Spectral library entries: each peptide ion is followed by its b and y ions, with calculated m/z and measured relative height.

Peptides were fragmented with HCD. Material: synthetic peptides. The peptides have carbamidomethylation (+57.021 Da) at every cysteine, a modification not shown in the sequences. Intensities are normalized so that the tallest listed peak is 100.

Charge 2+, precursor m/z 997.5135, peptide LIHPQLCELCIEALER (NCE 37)
175.119 [24] [y1]
227.175 [6] [b2]
304.162 [5] [y2]
364.234 [77] [b3]
417.246 [3] [y3]
488.283 [23] [y4]
589.346 [4] [b5]
617.325 [8] [y5]
702.430 [2] [b6]
730.409 [8] [y6]
789.394 [2] [b13(2+)]
815.900 [7] [y13(2+)]
884.429 [4] [y14(2+)]
890.440 [16] [y7]
1003.524 [20] [y8]
1104.587 [2] [b9]
1132.567 [15] [y9]
1292.597 [34] [y10]
1405.681 [35] [y11]
1533.740 [12] [y12]
1630.793 [100] [y13]
1767.852 [3] [y14]

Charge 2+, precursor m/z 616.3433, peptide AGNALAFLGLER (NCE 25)
129.066 [1] [b2]
175.119 [3] [y1]
243.109 [25] [b3]
304.162 [5] [y2]
314.146 [42] [b4]
417.246 [5] [y3]
427.230 [23] [b5]
474.267 [42] [y4]
498.267 [12] [b6]
552.314 [1] [y10(2+)]
587.351 [25] [y5]
645.336 [4] [b7]
734.420 [56] [y6]
758.420 [4] [b8]
805.457 [100] [y7]
815.441 [2] [b9]
918.541 [43] [y8]
989.578 [9] [y9]

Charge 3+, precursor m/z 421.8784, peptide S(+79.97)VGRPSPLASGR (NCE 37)
175.119 [41] [y1]
232.140 [11] [y2]
300.677 [9] [y6(2+)]
319.172 [41] [y3]
390.210 [100] [y4]
499.281 [55] [y10(2+)]
503.294 [33] [y5]
548.815 [8] [y11(2+)]
600.346 [26] [y6]
784.431 [29] [y8]

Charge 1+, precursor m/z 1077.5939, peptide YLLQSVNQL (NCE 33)
260.160 [8] [y2]
277.155 [100] [b2]
374.203 [12] [y3]
390.239 [26] [b3]
473.272 [3] [y4]
518.297 [12] [b4]
560.304 [6] [y5]
605.329 [12] [b5]
704.398 [2] [b6]
818.441 [3] [b7]
946.499 [3] [b8]

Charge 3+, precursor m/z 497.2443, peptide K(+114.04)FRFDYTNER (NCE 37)
175.119 [36] [y1]
260.130 [2] [y4(2+)]
304.162 [13] [y2]
341.661 [1] [y5(2+)]
404.709 [1] [b5(2+)]
418.204 [54] [y3]
519.252 [75] [y4]
546.315 [1] [b3]
550.760 [29] [y8(2+)]
624.294 [100] [y9(2+)]
682.315 [47] [y5]
797.342 [12] [y6]
808.410 [8] [b5]
944.411 [12] [y7]
971.473 [1] [b6]
1072.521 [1] [b7]

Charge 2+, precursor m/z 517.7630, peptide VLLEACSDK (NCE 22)
213.160 [48] [b2]
326.244 [7] [b3]
349.172 [1] [y3]
411.687 [18] [y7(2+)]
455.286 [3] [b4]
468.229 [6] [y8(2+)]
509.202 [4] [y4]
526.324 [1] [b5]
580.240 [13] [y5]
709.282 [29] [y6]
822.366 [100] [y7]
935.450 [10] [y8]